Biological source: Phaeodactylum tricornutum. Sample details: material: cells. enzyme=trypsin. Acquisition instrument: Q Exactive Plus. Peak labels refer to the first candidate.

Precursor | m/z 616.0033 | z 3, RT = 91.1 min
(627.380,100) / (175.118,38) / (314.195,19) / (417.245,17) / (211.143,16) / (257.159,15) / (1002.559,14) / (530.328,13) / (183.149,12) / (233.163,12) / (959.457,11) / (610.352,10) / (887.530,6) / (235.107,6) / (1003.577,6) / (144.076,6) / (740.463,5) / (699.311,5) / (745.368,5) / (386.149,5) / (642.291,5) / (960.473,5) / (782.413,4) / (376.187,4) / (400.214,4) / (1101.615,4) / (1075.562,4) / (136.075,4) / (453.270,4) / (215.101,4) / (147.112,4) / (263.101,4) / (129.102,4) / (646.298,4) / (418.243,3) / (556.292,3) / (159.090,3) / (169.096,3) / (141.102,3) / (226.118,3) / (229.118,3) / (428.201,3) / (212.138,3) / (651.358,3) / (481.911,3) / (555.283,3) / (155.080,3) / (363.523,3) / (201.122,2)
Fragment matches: 175.12: y1, 417.25: y3, 530.33: y4, 627.38: y5, 314.20: y5++, 740.46: y6, 887.53: y7, 1002.56: y8, 1101.62: y9, 646.30: b6, 745.37: b7, 959.46: b9, 400.21: y3-NH3, 610.35: y5-NH3, 233.16: a2, 141.10: int PA-CO, 155.08: int GP, 169.10: int PA, 183.15: int LP-CO, 211.14: int LP, 215.10: int VD, 226.12: int GPA, 235.11: int DF-CO, 263.10: int DF, 376.19: int DFL, 386.15: int GPAC(+57.02), 453.27: int PLLE, 642.29: int PAC(+57.02)VVD
Rank 1: FIGPAC(+57.02)VVDFLPLLER
Confidence: almost certain
Other candidates: none found
Error: +1.2 ppm
Share of listed intensity explained: 79%
Cleavages seen: 9 of 15
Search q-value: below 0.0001
Protein match: Uncharacterized protein (PTTT1_LOCUS29777, A0A8J9TPZ3)
Protein's organism: Phaeodactylum tricornutum